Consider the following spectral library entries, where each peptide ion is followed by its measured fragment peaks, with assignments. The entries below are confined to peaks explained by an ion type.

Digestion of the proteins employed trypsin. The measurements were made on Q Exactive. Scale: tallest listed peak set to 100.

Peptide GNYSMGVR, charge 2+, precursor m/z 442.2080
104.053 5 imm(M)
136.075 100 imm(Y)
144.076 5 a2
155.044 32 b2-NH3
158.091 7 y1-NH3
172.071 54 b2
175.118 30 y1
331.208 14 y3
405.137 7 b4-NH3
445.222 5 y4-NH3
462.247 67 y4
531.266 4 y5-H2O
549.279 93 y5
712.342 19 y6
ID confidence: secure

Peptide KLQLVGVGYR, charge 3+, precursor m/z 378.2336
129.102 42 int VG-CO
136.075 12 imm(Y)
157.097 8 int VG
158.092 18 y1-NH3
175.118 94 y1
193.097 16 int GY-CO
221.092 5 int GY
242.150 12 int LQ
321.158 10 y2-NH3
352.235 4 b3-H2O
355.232 5 int LQL
370.245 16 b3
395.203 75 y3
455.331 8 a4
465.316 6 b4-H2O
466.300 7 b4-NH3
483.327 38 b4
494.269 10 y4
534.265 5 y5-NH3
551.293 100 y5
639.420 10 b6
ID confidence: secure

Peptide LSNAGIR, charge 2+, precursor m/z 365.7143
173.128 47 a2
175.118 28 y1
201.122 33 b2
345.224 10 y3
416.262 27 y4
513.274 14 y5-NH3
530.302 90 y5
599.320 10 y6-H2O
600.305 14 y6-NH3
617.335 100 y6
ID confidence: secure